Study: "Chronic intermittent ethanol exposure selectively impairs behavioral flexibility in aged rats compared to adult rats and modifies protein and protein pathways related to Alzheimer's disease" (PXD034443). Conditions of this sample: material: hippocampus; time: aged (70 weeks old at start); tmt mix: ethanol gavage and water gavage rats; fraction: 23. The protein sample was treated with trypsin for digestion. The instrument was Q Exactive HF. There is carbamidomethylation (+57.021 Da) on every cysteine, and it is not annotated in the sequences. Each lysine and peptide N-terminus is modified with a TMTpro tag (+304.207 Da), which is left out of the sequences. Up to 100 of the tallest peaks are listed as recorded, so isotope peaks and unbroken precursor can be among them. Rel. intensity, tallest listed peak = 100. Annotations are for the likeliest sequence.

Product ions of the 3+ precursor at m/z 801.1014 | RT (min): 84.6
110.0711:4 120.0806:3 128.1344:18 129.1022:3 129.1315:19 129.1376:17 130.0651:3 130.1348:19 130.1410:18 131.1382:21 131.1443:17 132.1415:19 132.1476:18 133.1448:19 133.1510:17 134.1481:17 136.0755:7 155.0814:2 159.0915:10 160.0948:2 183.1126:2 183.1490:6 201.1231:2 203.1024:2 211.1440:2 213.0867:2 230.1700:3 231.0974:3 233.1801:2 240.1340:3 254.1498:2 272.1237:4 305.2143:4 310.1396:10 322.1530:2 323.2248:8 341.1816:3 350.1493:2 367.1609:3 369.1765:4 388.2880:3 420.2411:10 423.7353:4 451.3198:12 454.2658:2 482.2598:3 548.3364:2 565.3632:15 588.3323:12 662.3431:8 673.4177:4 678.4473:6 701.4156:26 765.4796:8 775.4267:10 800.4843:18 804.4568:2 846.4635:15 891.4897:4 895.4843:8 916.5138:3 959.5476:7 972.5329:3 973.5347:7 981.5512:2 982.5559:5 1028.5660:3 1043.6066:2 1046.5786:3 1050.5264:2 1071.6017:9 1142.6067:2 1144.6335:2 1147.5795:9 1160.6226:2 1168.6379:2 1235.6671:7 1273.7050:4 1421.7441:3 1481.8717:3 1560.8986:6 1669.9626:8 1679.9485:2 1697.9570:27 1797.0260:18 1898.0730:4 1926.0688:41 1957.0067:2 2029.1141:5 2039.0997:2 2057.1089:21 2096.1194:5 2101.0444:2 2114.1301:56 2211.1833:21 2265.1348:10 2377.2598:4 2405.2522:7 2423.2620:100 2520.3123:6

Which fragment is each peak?
451.3198 (y1 +K) | 565.3632 (y2 +N) | 678.4473 (y3 +L) | 765.4796 (y4 +S) | 981.5512 (y6 +SE) | 420.2411 (b1 +D) | 588.3323 (b3 +PA) | 701.4156 (b4 +I) | 972.5329 (b7 +VN[+0.9840]G) | 1071.6017 (b8 +V) | 548.3364 (y2-NH3) | 673.4177 (a4) | 1043.6066 (a8) | 136.0755 (imm(Y)) | 159.0915 (imm(W)) | 305.2143 (intact tag) | 128.1344 (reporter ion) | 129.1315 (reporter ion) | 129.1376 (reporter ion) | 130.1348 (reporter ion) | 130.1410 (reporter ion) | 131.1382 (reporter ion) | 131.1443 (reporter ion) | 132.1415 (reporter ion) | 132.1476 (reporter ion) | 133.1448 (reporter ion) | 133.1510 (reporter ion) | 134.1481 (reporter ion) | 160.0948 (imm(W) isotope)

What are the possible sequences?
DPAIVN[+0.9840]GVYWSESLNK (0.95)

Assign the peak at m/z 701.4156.
m/z 701.4156 = b4; the first 4 residues (DPAI), charge 1+.